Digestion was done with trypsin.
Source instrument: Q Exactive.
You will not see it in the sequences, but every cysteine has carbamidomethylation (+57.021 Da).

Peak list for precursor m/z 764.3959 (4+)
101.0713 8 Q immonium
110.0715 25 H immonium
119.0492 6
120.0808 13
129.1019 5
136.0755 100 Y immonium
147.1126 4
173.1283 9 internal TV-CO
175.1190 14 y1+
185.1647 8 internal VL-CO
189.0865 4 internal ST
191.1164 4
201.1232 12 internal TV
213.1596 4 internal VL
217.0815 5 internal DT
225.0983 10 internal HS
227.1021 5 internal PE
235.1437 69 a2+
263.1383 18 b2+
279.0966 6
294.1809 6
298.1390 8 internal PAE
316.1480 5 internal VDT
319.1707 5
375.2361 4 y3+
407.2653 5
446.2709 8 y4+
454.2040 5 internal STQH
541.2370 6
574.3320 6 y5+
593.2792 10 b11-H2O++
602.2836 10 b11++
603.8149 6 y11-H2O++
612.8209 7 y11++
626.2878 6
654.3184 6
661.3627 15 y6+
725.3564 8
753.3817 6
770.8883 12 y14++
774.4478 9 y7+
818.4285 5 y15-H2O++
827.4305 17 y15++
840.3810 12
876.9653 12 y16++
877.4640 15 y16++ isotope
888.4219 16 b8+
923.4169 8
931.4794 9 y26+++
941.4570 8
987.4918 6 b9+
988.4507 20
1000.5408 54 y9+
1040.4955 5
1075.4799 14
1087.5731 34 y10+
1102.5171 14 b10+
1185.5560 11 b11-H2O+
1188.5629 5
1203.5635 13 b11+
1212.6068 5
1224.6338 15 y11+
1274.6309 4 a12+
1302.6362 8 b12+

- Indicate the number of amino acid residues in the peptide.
  The peptide is 28 residues long.

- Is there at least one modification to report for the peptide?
  No, there is none to report.

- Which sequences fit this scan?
  YVDGRPAEVDTVVLSTQHSPEISQASIR [very strong, 99%]

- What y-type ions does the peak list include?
  y1, y3, y4, y5, y6, y7, y9, y10, y11, y14, y15, y16 and y26.

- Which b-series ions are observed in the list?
  b2, b8, b9, b10, b11 and b12.

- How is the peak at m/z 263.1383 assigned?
  Assignment for m/z 263.1383: b2+, i.e. the first 2 residues (YV), charge 1+.